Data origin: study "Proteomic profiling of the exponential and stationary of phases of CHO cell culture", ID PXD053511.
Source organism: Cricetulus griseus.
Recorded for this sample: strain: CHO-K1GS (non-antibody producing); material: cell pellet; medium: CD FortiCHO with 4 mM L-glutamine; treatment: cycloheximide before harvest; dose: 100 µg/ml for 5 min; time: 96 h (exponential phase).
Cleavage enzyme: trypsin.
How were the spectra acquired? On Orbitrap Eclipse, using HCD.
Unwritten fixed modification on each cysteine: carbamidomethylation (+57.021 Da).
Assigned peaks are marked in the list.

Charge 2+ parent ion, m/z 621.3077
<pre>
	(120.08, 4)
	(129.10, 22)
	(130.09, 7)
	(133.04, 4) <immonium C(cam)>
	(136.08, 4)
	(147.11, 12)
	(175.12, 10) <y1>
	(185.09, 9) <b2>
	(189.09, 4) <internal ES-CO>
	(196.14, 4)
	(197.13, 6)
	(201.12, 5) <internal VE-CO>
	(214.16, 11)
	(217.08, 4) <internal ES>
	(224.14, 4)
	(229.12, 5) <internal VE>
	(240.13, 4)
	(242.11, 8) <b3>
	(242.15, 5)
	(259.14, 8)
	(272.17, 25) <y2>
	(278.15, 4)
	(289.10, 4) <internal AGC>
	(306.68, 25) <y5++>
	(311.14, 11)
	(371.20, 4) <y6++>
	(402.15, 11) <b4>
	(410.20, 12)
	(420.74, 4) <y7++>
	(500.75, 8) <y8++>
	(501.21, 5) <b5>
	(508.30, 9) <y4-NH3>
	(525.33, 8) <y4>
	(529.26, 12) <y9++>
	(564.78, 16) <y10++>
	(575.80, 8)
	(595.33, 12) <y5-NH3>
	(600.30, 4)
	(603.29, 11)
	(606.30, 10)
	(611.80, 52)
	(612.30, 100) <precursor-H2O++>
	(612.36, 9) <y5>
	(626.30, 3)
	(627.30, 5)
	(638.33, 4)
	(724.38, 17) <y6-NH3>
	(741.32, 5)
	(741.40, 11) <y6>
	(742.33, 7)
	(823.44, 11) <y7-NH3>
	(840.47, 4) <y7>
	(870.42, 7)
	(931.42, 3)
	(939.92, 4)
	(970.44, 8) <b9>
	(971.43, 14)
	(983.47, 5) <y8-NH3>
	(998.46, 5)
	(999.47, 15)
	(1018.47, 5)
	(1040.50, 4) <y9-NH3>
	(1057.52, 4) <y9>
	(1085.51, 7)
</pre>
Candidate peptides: {"(ac)-AAGCVESPRPR": 0.99}
Mods: acetylation on the N-terminus
Molecular formula: C50H84N18O17S
Order not shown by the fragments: P8-R9